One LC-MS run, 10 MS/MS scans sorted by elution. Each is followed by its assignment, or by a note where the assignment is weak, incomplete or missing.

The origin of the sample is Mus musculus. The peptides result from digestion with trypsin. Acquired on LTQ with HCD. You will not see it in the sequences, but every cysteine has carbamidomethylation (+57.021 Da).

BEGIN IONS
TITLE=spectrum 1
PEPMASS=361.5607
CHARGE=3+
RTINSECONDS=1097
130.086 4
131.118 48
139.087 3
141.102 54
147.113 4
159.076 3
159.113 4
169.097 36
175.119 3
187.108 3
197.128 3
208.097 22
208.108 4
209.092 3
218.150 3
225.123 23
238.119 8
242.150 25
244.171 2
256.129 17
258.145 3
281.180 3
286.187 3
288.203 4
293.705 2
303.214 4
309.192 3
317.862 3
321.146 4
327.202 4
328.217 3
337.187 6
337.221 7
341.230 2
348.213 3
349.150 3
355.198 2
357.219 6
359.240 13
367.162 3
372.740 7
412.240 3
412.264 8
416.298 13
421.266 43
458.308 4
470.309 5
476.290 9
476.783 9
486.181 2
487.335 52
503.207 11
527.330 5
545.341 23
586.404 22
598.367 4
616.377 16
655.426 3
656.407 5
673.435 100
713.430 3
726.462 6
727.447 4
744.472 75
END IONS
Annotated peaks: 130.086 y1-NH3, 141.102 int PA-CO, 147.113 y1, 159.076 int AS, 159.113 int SV-CO, 169.097 int PA, 187.108 int SV, 225.123 b2-NH3, 238.119 int PAS-H2O, 242.150 b2, 244.171 y4²⁺, 256.129 int PAS, 258.145 int ASV, 281.180 y8³⁺, 286.187 y2-NH3, 293.705 y5²⁺, 303.214 y2, 328.217 y6-H2O²⁺, 337.221 y6²⁺, 341.230 int ALR, 355.198 int PASV, 372.740 y7²⁺, 412.264 y8-H2O²⁺, 416.298 y3, 421.266 y8²⁺, 470.309 y4-NH3, 476.290 y9-H2O²⁺, 476.783 y9-NH3²⁺, 487.335 y4, 586.404 y5, 655.426 y6-H2O, 656.407 y6-NH3, 673.435 y6, 726.462 y7-H2O, 727.447 y7-NH3, 744.472 y7
Candidate: LQPASVALRK
Match probability: 99%

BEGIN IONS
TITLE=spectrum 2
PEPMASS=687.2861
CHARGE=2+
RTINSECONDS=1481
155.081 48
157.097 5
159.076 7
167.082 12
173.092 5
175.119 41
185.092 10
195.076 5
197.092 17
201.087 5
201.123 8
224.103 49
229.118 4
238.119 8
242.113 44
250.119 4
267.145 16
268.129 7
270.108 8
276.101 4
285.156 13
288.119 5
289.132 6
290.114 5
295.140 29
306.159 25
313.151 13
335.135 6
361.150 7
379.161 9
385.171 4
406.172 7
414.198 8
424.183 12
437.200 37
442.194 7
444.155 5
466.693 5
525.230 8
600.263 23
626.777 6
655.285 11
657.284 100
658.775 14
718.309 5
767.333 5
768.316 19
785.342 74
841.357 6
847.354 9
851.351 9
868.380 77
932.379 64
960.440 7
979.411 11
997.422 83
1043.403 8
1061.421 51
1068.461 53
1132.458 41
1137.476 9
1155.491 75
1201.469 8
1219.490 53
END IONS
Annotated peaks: 155.081 b2, 157.097 int PS-CO, 159.076 int SA, 167.082 int PS-H2O, 173.092 int AE-CO, 175.119 y1, 185.092 int PS, 201.087 int AE, 224.103 b3-H2O, 242.113 b3, 270.108 int SAE-H2O, 276.101 int M(ox)Q, 285.156 a4, 288.119 int SAE, 289.132 y2-NH3, 295.140 b4-H2O, 306.159 y2, 313.151 b4, 385.171 int PSAE, 414.198 a5, 424.183 b5-H2O, 437.200 y3, 442.194 b5, 466.693 y7²⁺, 525.230 b6-CH4SO, 600.263 y4, 626.777 y11-CH4SO²⁺, 655.285 p-CH4SO²⁺, 657.284 y5, 658.775 y11²⁺, 768.316 y6-NH3, 785.342 y6, 868.380 y7-CH4SO, 932.379 y7, 997.422 y8-CH4SO, 1043.403 y8-H2O, 1061.421 y8, 1068.461 y9-CH4SO, 1132.458 y9, 1155.491 y10-CH4SO, 1201.469 y10-H2O, 1219.490 y10
Candidate: GPSAEM(ox)QGYMMR
Match probability: 99%

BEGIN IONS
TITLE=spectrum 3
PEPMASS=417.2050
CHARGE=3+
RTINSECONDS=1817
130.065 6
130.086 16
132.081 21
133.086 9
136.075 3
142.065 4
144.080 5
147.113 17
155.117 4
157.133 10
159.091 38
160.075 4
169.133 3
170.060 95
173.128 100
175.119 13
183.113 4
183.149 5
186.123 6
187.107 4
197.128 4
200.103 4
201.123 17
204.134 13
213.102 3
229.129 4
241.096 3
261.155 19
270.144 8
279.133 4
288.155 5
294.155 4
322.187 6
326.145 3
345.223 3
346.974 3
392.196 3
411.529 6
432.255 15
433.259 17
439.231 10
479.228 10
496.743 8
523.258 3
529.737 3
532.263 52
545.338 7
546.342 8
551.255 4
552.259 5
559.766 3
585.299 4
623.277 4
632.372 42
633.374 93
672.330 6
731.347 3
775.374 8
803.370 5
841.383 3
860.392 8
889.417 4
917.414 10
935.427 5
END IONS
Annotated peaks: 130.086 y1-NH3, 147.113 y1, 159.091 immonium W, 186.123 y2-H2O, 187.107 y2-NH3, 204.134 y2, 261.155 y3, 392.196 y4, 411.529 p-NH3³⁺, 439.231 y8²⁺, 479.228 y5, 496.743 y9²⁺, 523.258 y10-H2O²⁺, 532.263 y10²⁺, 841.383 b7-NH3
Candidate: WADRLESMGGK
Match probability: 99%
Likely interfering peptide: SISISVAR (2+, m/z 416.75): 175.119 y1, 201.123 b2, 288.155 b3, 345.223 y3, 432.255 y4, 545.338 y5, 632.372 y6

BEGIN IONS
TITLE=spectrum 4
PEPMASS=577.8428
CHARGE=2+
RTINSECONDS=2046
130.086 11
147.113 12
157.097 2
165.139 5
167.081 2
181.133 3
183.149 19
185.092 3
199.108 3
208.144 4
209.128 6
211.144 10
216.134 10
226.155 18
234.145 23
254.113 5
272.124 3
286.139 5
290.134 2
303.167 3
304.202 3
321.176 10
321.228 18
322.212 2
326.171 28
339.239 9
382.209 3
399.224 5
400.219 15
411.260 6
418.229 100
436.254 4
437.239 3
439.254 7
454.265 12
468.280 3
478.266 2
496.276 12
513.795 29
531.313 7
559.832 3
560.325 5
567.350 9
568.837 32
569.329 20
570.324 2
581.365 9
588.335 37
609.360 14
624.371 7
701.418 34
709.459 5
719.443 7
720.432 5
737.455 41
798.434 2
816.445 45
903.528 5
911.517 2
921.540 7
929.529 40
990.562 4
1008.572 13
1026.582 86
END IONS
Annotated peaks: 130.086 y1-NH3, 147.113 y1, 157.097 int PS-CO, 167.081 int PS-H2O, 183.149 int PL-CO, 185.092 int PS, 208.144 b2-H2O, 209.128 b2-NH3, 211.144 int PL, 216.134 y2-H2O, 226.155 b2, 234.145 y2, 254.113 int PSS-H2O, 272.124 int PSS, 286.139 int DIG, 303.167 y3-H2O, 321.176 y3, 321.228 b3-H2O, 322.212 b3-NH3, 326.171 int PLD, 339.239 b3, 399.224 int LDIG, 400.219 y4-H2O, 418.229 y4, 436.254 b4-H2O, 437.239 b4-NH3, 439.254 int PLDI, 454.265 b4, 496.276 b10-NH3²⁺, 513.795 y10²⁺, 531.313 y5, 567.350 b5, 568.837 p-H2O²⁺, 569.329 p-NH3²⁺, 570.324 y6-H2O, 588.335 y6, 609.360 int PLDIGL, 624.371 b6, 701.418 y7, 709.459 a7, 719.443 b7-H2O, 720.432 b7-NH3, 737.455 b7, 798.434 y8-H2O, 816.445 y8, 903.528 b9-H2O, 911.517 y9-H2O, 921.540 b9, 929.529 y9, 990.562 b10-H2O, 1008.572 b10, 1026.582 y10
Candidate: KPLDIGLPSSK
Match probability: 99%

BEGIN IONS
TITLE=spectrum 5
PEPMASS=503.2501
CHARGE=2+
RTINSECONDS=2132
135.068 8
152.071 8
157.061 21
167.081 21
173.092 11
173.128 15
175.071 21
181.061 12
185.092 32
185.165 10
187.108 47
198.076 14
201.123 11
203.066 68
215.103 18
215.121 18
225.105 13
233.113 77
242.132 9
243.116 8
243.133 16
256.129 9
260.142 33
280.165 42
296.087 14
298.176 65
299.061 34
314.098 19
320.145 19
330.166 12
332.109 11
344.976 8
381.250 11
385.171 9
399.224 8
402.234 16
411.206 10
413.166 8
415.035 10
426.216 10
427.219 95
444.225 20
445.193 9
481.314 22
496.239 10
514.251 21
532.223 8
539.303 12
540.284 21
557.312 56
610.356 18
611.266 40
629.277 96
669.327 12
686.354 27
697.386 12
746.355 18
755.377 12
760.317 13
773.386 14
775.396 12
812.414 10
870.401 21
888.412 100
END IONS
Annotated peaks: 215.103 y2-H2O, 233.113 y2, 242.132 b2-H2O, 243.116 b2-NH3, 260.142 b2, 280.165 int PSI-H2O, 298.176 int PSI, 314.098 int ESD-H2O, 320.145 y3, 330.166 int SIE, 332.109 int ESD, 426.216 b4-H2O, 427.219 int PSIE, 444.225 b4, 445.193 int IESD, 514.251 int PSIES, 539.303 b5-H2O, 540.284 b5-NH3, 557.312 b5, 629.277 int PSIESD, 669.327 b6-NH3, 686.354 b6, 746.355 y7, 755.377 b7-H2O, 773.386 b7, 870.401 b8-H2O, 888.412 b8
Candidate: KMPSIESDV
Match probability: 99%

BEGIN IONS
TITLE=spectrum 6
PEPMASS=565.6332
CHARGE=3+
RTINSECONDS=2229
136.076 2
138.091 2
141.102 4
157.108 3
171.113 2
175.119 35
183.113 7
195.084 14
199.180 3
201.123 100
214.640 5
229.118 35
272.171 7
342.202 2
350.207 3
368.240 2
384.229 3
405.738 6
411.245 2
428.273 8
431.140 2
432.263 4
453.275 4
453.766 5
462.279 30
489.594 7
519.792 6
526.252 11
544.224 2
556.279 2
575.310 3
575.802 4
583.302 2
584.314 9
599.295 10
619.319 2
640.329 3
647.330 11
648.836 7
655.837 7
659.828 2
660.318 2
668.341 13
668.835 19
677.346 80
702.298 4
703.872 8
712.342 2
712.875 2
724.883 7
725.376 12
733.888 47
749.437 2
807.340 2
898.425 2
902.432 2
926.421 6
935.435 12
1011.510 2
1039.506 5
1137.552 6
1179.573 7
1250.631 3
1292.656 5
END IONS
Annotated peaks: 157.108 y1-H2O, 171.113 int LG, 175.119 y1, 201.123 a2, 214.640 y3²⁺, 229.118 b2, 342.202 b3, 405.738 y6²⁺, 411.245 y3-NH3, 428.273 y3, 431.140 int GEED, 453.275 y7-H2O²⁺, 453.766 y7-NH3²⁺, 462.279 y7²⁺, 489.594 y12³⁺, 519.792 y8²⁺, 575.310 y9-H2O²⁺, 575.802 y9-NH3²⁺, 584.314 y9²⁺, 640.329 y10-NH3²⁺, 648.836 y10²⁺, 668.341 y11-H2O²⁺, 668.835 y11-NH3²⁺, 677.346 y11²⁺, 724.883 y12-H2O²⁺, 725.376 y12-NH3²⁺, 733.888 y12²⁺
Candidate: DLLGEEDIPREPRR
Match probability: 99%

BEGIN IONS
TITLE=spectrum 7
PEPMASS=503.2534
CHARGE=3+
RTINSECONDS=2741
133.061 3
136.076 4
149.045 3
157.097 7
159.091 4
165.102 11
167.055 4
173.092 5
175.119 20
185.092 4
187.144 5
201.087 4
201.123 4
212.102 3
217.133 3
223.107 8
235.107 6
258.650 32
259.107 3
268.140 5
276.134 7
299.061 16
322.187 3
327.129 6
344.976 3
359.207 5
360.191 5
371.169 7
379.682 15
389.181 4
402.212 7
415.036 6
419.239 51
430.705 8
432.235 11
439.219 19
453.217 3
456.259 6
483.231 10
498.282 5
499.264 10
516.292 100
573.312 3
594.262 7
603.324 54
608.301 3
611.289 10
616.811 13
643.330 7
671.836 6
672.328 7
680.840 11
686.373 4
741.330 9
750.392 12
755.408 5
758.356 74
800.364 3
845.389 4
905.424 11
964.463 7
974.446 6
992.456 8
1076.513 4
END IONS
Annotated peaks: 157.097 int SP-CO, 175.119 y1, 185.092 int SP, 212.102 int PN, 235.107 int FS, 258.650 y4²⁺, 259.107 b2-NH3, 276.134 b2, 322.187 y2, 327.129 int PND, 371.169 b6-NH3²⁺, 379.682 b6²⁺, 402.212 y3-NH3, 419.239 y3, 432.235 b3, 453.217 b7²⁺, 483.231 int RPND, 498.282 y4-H2O, 499.264 y4-NH3, 516.292 y4, 603.324 y5, 608.301 y10-NH3²⁺, 616.811 y10²⁺, 643.330 b5, 671.836 y11-H2O²⁺, 672.328 y11-NH3²⁺, 680.840 y11²⁺, 741.330 b6-NH3, 750.392 y6, 758.356 b6, 905.424 b7, 964.463 a8, 974.446 b8-H2O, 992.456 b8, 1076.513 y9
Candidate: FQRPNDFSPPFR
Match probability: 99%

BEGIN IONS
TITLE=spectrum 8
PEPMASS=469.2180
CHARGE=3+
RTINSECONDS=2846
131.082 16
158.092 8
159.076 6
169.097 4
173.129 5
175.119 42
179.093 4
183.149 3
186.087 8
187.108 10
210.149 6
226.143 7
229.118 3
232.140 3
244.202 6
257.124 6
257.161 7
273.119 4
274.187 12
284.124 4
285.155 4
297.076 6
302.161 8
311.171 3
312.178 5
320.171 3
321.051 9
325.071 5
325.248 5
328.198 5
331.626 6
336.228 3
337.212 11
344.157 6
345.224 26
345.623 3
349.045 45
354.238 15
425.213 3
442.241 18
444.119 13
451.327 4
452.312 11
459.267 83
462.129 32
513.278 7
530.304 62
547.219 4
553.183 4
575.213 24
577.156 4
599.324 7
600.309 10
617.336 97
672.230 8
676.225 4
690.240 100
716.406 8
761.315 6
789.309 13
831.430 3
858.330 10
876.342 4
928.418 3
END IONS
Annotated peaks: 187.108 y3²⁺, 599.324 y5-H2O, 600.309 y5-NH3, 617.336 y5, 672.230 b5-H2O, 690.240 b5, 716.406 y6, 761.315 a6, 789.309 b6
Candidate: YSYM(ox)EVIMPEK
Match probability: 70%

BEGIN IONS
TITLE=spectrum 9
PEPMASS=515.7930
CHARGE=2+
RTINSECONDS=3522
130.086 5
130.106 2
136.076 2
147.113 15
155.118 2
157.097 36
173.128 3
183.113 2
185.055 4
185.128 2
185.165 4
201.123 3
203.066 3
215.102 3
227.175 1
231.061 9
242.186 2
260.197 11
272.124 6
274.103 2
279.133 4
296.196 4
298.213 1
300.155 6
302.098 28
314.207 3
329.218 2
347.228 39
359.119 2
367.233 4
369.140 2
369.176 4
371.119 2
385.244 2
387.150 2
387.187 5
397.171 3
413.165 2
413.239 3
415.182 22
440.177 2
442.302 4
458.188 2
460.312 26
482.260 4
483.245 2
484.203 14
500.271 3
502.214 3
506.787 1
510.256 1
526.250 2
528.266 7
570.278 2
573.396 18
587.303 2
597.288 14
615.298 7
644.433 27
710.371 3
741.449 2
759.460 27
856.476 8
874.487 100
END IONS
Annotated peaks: 130.086 y1-NH3, 147.113 y1, 157.097 b2, 173.128 int LS-CO, 183.113 int LS-H2O, 185.128 int AL, 201.123 int LS, 203.066 int DD-CO, 215.102 int VD, 227.175 int LL, 231.061 int DD, 242.186 y2-H2O, 260.197 y2, 272.124 b3, 298.213 int ALL, 300.155 int DAL, 302.098 int DDA, 314.207 y6-NH3²⁺, 329.218 y3-H2O, 347.228 y3, 369.140 b4-H2O, 385.244 int ALLS, 387.150 b4, 413.239 int DALL, 415.182 int DDAL, 440.177 b5-H2O, 442.302 y4-H2O, 458.188 b5, 460.312 y4, 506.787 p-H2O²⁺, 573.396 y5, 644.433 y6, 741.449 y7-H2O, 759.460 y7, 856.476 y8-H2O, 874.487 y8
Candidate: GVDDALLSLK
Match probability: 99%

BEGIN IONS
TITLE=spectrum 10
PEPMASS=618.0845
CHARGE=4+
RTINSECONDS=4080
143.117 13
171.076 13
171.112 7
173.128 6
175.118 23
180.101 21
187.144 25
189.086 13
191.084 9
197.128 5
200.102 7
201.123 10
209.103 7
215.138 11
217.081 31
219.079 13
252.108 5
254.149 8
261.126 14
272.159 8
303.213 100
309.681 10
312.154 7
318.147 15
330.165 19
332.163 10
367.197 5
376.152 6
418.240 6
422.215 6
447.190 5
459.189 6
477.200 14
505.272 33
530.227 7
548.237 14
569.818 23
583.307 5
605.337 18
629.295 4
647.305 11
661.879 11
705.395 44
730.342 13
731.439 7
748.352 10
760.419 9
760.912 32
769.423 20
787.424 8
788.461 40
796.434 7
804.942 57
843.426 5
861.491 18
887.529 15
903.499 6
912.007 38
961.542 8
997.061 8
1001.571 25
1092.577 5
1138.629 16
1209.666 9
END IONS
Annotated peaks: 143.117 int AV-CO, 171.112 int AV, 173.128 int VT-CO, 175.118 y1, 187.144 int TL-CO, 189.086 a2, 191.084 int M(ox)A-CO, 197.128 int TL-H2O, 200.102 int AQ, 201.123 int VT, 209.103 int AH, 215.138 int TL, 217.081 b2, 219.079 int M(ox)A, 252.108 int HN, 254.149 int AVT-H2O, 261.126 int LM(ox), 272.159 int AVT, 303.213 y2, 309.681 y5²⁺, 312.154 b3-H2O, 318.147 int M(ox)AV, 330.165 b3, 332.163 int LM(ox)A, 376.152 int DLM(ox), 418.240 y3, 422.215 int AHNV, 447.190 int DLM(ox)A, 459.189 b4-H2O, 477.200 b4, 505.272 y4, 530.227 b5-H2O, 548.237 b5, 569.818 y10²⁺, 583.307 b6-CH4SO, 605.337 y11²⁺, 629.295 b6-H2O, 647.305 b6, 661.879 y12²⁺, 705.395 y13²⁺, 730.342 b7-H2O, 731.439 y6, 748.352 b7, 760.419 y14-H2O²⁺, 760.912 y14-NH3²⁺, 769.423 y14²⁺, 788.461 y7, 796.434 y15-NH3²⁺, 804.942 y15²⁺, 843.426 b8-H2O, 861.491 y16²⁺, 887.529 y8, 903.499 y17-NH3²⁺, 912.007 y17²⁺, 961.542 y18²⁺, 997.061 y19²⁺, 1001.571 y9, 1138.629 y10, 1209.666 y11
Candidate: TDLM(ox)AVTLAQSLAHNVGIISDKR
Match probability: 99%